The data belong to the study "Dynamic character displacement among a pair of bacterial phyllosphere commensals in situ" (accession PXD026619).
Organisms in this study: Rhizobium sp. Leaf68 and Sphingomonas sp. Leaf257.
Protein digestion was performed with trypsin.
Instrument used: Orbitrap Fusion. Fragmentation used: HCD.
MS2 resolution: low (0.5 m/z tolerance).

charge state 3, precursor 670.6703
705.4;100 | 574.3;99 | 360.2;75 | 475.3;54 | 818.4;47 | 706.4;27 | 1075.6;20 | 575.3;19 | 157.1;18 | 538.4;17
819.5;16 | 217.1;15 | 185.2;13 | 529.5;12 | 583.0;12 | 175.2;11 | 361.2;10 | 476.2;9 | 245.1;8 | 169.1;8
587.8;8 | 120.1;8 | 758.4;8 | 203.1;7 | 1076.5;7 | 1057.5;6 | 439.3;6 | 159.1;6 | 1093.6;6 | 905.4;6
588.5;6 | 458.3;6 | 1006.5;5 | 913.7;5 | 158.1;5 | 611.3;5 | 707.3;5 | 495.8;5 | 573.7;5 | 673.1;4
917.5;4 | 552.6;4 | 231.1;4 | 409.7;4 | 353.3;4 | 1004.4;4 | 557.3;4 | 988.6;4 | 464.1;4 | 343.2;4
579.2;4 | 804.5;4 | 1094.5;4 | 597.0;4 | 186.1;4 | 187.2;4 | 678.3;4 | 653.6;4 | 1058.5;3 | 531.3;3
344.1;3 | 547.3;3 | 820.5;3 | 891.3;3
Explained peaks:
| m/z | ion |
|---|---|
| 175.2 | y1 +R |
| 360.2 | y3 +GQ |
| 475.3 | y4 +D |
| 574.3 | y5 +V |
| 705.4 | y6 +M |
| 353.3 | y6^2 |
| 818.4 | y7 +I |
| 409.7 | y7^2 |
| 917.5 | y8 +V |
| 913.7 | y16^2 |
| 185.2 | b2 +AL |
| 611.3 | b6 |
| 758.4 | b7 +F |
| 905.4 | b8 +F |
| 1006.5 | b9 +T |
| 1093.6 | b10 +S |
| 547.3 | b10^2 |
| 597.0 | b11^2 +V |
| 343.2 | y3-NH3 |
| 458.3 | y4-NH3 |
| 557.3 | y5-NH3 |
| 1075.6 | b10-H2O |
| 538.4 | b10-H2O^2 |
| 157.1 | a2 or y1-H2O |
| 120.1 | immonium F |
| 361.2 | y3 iso1 |
| 476.2 | y4 iso1 |
| 575.3 | y5 iso1 |
| 706.4 | y6 iso1 |
| 819.5 | y7 iso1 |
| 1076.5 | b10-H2O iso1 |
| 1094.5 | b10 iso1 |
Assignment: ALMTGHFFTSVIMVDGQR
Confidence: very strong, 99%
Alternative assignments: none
Calculated mass: 2008.9863 Da
Mass error: +1.4 ppm
Matched intensity: 78%
Bond coverage: 12 of 17
Source protein: Large ribosomal subunit protein bL25 (rplY, A0A147IXA3)
Location: 53-70
Precursor neutral mass: 2008.989 Da
Residues whose order the peaks leave open: A1-L2, M3-H6, G16-Q17